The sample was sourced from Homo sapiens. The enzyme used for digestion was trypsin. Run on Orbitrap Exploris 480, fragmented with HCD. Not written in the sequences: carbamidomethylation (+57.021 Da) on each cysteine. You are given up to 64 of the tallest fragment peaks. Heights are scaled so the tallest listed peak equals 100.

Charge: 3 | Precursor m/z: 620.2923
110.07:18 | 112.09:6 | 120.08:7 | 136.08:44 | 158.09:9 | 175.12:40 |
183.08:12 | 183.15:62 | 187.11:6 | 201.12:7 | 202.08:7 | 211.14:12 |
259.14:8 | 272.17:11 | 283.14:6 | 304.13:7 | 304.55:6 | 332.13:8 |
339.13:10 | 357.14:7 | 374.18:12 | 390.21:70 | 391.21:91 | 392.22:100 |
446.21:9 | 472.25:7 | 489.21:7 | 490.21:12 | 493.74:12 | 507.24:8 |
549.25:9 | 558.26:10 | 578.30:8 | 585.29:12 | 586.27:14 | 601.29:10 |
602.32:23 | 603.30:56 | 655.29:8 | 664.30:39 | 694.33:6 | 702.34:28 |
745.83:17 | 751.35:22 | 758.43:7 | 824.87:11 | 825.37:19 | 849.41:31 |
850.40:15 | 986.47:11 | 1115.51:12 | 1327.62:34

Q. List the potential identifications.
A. PLGTYPDEHFTEEAPR [near certain, 99%]

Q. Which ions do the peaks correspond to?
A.
183.15,a2
136.08,immonium Y
175.12,y1
664.30,y11^2
849.41,y7
702.34,y6
825.37,y14^2 iso1
110.07,immonium H
745.83,y12^2
493.74,y8^2
211.14,b2
1115.51,y9
986.47,y8
272.17,y2
824.87,y14^2
601.29,y5
558.26,y9^2
549.25,y9-H2O^2
158.09,y1-NH3
655.29,y11-H2O^2
120.08,immonium F
472.25,y4
112.09,immonium R-NH3

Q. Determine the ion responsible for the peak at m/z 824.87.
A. Identity of m/z 824.87: y14^2 - the last 14 residues (GTYPDEHFTEEAPR), charge 2+.